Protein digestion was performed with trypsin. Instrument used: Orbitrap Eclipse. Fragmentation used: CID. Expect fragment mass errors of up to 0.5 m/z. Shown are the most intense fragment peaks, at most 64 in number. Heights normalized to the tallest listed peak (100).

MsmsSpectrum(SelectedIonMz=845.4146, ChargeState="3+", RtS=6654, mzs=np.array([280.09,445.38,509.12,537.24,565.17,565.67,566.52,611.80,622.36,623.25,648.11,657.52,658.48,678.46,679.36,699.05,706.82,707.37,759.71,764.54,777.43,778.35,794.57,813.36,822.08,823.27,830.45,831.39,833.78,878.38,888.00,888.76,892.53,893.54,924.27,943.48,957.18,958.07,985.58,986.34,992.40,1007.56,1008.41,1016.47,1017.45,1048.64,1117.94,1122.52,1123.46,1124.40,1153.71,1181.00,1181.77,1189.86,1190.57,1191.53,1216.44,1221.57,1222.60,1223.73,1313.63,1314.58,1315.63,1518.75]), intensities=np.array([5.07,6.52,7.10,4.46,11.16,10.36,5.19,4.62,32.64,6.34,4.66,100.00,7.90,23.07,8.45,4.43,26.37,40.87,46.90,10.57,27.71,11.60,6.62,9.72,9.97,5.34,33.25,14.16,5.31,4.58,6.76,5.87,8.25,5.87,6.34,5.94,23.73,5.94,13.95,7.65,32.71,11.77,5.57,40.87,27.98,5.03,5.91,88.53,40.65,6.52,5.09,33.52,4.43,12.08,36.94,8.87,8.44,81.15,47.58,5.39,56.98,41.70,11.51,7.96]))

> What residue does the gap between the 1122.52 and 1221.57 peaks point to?
Between the peaks lies a gap of 99.05, matching valine (V), for which the residue mass is 99.07.

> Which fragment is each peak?
622.36 → y5
830.45 → y7
1016.47 → y8
565.67 → y9 2+
1313.63 → y11
657.52 → y11 2+
706.82 → y12 2+
764.54 → y13 2+
822.08 → y14 2+
678.46 → b3
777.43 → b4
892.53 → b5
1007.56 → b6
1122.52 → b7
1221.57 → b8
1518.75 → b11
759.71 → b11 2+
957.18 → b14 2+
1181.00 → b18 2+
537.24 → a2
985.58 → y17 2+ or b15 2+
623.25 → y5 isotope
679.36 → b3 isotope
778.35 → b4 isotope
831.39 → y7 isotope
893.54 → b5 isotope
1008.41 → b6 isotope
1017.45 → y8 isotope
1123.46 → b7 isotope
1222.60 → b8 isotope
1314.58 → y11 isotope

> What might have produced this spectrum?
  (+304.21)-MEIVDDDVPSLWAHGFQDR - firm, 99%

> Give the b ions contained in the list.
b3, b4, b5, b6, b7, b8, b11, b14 and b18.